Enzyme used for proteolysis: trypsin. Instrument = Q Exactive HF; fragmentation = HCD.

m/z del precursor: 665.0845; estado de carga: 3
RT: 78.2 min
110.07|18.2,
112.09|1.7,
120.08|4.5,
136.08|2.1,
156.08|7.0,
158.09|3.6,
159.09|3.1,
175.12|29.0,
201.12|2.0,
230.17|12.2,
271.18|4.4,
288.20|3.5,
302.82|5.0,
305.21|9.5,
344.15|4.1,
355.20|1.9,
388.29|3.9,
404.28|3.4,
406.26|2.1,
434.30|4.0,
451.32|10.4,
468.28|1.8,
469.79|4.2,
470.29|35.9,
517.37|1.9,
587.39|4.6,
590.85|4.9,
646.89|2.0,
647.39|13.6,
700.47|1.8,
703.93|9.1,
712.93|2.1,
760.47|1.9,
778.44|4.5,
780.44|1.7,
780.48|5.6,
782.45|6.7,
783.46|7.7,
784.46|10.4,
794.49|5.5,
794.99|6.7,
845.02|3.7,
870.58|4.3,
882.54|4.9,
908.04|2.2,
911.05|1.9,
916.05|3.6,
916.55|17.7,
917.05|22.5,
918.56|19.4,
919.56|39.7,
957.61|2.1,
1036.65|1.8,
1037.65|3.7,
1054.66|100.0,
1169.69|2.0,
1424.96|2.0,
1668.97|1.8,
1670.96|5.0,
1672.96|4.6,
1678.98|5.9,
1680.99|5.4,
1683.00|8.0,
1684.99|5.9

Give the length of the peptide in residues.
The peptide is 13 residues long.

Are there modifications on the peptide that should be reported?
Yes, this peptide has a TMTpro tag on the N-terminus and a TMTpro tag on K2.

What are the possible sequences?
#1 (+304.21)-SK(+304.21)DPSGLLISVIR	99%

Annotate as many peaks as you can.
imm(R-NH3) at 112.09 | y1-NH3 at 158.09 | y1 at 175.12 | IS internal at 201.12 | y2-NH3 at 271.18 | y2 at 288.20 | cleaved tag at 305.21 | PSGL internal at 355.20 | PSGLL internal at 468.28 | b3++ at 470.29 | y5 at 587.39 | b6++ at 590.85 | b7++ at 647.39 | y6 at 700.47 | b8++ at 703.93 | b9++ at 760.47 | b10-H2O++ at 794.99 | y8 at 870.58 | y9 at 957.61 | y10-H2O at 1036.65 | y10 at 1054.66 | y11 at 1169.69

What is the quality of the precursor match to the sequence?
A theoretical m/z of 665.0816 puts the error at +4.4 ppm.

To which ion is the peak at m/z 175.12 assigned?
m/z 175.12 = y1; the last residue (R), charge 1+.